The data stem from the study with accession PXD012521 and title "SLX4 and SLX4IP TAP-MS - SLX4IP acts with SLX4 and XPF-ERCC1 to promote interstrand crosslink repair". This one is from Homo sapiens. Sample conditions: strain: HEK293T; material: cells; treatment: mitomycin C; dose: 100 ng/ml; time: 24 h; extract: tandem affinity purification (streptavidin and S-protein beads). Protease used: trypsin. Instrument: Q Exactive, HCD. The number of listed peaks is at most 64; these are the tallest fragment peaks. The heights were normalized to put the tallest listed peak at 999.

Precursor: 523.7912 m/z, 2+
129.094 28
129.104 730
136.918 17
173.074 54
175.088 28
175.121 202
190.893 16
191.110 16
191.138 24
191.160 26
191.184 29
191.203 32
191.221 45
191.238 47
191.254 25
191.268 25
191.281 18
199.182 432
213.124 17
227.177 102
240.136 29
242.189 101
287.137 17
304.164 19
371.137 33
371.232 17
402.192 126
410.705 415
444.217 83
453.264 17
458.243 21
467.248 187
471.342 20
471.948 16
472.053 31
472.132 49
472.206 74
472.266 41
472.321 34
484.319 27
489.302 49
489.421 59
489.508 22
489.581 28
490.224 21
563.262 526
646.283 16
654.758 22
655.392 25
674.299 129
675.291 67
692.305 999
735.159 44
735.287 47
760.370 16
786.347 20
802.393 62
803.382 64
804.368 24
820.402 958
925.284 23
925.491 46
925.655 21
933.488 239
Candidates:
1. ILKEGW(ox)ER, favoured
Measured neutral mass: 1045.568 Da
Peak annotations: 175.121 is y1 +R, 304.164 is y2 +E, 563.262 is y4 +GW(ox), 692.305 is y5 +E, 820.402 is y6 +K, 410.705 is y6^2, 933.488 is y7 +L, 467.248 is y7^2, 227.177 is b2 +IL, 484.319 is b4 +KE, 287.137 is y2-NH3, 674.299 is y5-H2O, 802.393 is y6-H2O, 803.382 is y6-NH3, 402.192 is y6-NH3^2, 458.243 is y7-H2O^2, 199.182 is a2, 242.189 is internal LK, 371.232 is internal LKE